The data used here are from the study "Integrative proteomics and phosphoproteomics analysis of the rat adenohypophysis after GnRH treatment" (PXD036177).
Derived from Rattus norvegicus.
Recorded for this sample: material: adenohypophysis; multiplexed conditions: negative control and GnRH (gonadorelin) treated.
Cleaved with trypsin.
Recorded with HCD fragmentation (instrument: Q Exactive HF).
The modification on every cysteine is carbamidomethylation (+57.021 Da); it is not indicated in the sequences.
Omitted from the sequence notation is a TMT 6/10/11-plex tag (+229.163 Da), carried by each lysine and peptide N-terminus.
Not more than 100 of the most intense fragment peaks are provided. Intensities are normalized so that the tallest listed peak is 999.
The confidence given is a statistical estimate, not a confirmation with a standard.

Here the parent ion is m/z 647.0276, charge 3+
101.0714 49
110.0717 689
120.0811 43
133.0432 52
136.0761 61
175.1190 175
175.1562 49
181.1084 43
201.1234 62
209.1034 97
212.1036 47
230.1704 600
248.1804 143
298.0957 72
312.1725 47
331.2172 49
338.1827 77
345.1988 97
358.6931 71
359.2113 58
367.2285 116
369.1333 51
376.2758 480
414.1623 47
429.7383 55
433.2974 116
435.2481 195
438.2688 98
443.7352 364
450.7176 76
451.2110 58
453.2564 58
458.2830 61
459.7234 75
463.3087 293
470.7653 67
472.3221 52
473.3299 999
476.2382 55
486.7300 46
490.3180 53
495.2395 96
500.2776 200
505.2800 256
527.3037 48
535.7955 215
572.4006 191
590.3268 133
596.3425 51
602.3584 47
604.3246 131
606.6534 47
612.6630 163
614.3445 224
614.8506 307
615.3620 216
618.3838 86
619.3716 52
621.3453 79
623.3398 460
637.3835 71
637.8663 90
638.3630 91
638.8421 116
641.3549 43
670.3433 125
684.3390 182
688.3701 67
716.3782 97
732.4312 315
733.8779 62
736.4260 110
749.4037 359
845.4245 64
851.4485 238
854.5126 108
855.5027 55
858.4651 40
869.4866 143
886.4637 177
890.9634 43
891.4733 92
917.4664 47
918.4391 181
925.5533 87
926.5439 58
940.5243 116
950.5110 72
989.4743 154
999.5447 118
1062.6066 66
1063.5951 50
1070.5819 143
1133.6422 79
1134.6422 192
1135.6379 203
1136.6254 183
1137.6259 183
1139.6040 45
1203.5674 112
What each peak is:
mz,ion
473.3299,y2
110.0717,imm. H
230.1704,cleaved tag
376.2758,y1
443.7352,b5²⁺
749.4037,b4
732.4312,y4
535.7955,b7²⁺
500.2776,b6²⁺
435.2481,y5²⁺
572.4006,y3
684.3390,b9²⁺
886.4637,b5
1070.5819,b7
869.4866,y5
604.3246,b8²⁺
999.5447,b6
940.5243,y6
209.1034,int(AH)
621.3453,b3
298.0957,int(HC)
470.7653,y6²⁺
733.8779,b10²⁺
458.2830,b2
136.0761,imm. Y
359.2113,b1
133.0432,imm. C(cam)
369.1333,int(AHC)
101.0714,imm. Q
331.2172,a1
527.3037,y7²⁺
181.1084,int(AH-CO)
641.3549,precursor-NH3³⁺
858.4651,a5
Peptide call: EVYQHLAHCVPK
Certainty: 99%
Modified residues: only the fixed ones; Calculated mass: 1938.0551 Da; Precursor error: +3.0 ppm; Bonds covered: 11 of 11; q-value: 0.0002